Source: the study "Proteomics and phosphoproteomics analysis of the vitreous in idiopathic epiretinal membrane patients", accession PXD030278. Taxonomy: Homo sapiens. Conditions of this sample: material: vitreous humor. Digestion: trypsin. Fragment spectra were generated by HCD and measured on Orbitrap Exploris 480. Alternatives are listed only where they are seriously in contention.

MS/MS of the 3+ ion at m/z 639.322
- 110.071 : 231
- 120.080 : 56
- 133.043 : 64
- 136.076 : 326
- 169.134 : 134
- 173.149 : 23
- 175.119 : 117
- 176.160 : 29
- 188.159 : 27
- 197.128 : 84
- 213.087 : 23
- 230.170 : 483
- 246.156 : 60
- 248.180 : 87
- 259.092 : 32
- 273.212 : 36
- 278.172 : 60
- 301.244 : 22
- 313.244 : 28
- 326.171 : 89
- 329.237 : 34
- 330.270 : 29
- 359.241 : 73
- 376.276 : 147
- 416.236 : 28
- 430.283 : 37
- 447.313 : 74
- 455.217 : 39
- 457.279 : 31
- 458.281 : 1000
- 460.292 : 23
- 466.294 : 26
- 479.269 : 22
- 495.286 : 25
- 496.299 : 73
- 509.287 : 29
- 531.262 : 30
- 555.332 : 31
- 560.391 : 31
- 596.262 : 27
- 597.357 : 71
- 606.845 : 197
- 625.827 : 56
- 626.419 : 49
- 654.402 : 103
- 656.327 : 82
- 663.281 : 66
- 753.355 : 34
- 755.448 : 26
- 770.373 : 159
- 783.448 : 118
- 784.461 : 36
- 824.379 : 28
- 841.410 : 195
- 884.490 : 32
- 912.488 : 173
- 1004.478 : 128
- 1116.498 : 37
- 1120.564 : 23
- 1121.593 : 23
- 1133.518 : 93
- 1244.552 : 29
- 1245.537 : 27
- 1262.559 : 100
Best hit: (+229.16)-K(+100.02)PVEEYANC(+57.02)HLAR (highly likely)
Calculated monoisotopic mass: 1914.9461 Da
Matched intensity: 75%
Bonds covered: 12 of 12
Precursor neutral mass: 1914.944 Da
Order not fixed by the main ion series: none
Fragment matches:
- 110.071: imm H
- 133.043: imm C(cam)
- 136.076: imm Y
- 169.134: internal PV-CO
- 175.119: y1+
- 197.128: internal PV
- 230.170: whole tag
- 246.156: y2+
- 259.092: internal EE
- 278.172: b2++
- 326.171: internal PVE
- 359.241: y3+
- 430.283: a1+
- 455.217: internal PVEE
- 458.281: b1+
- 479.269: y4-NH3+
- 496.299: y4+
- 555.332: b2+
- 654.402: b3+
- 656.327: y5+
- 755.448: a4+
- 770.373: y6+
- 783.448: b4+
- 824.379: y7-NH3+
- 841.410: y7+
- 884.490: a5+
- 912.488: b5+
- 1004.478: y8+
- 1116.498: y9-NH3+
- 1133.518: y9+
- 1244.552: y10-H2O+
- 1245.537: y10-NH3+
- 1262.559: y10+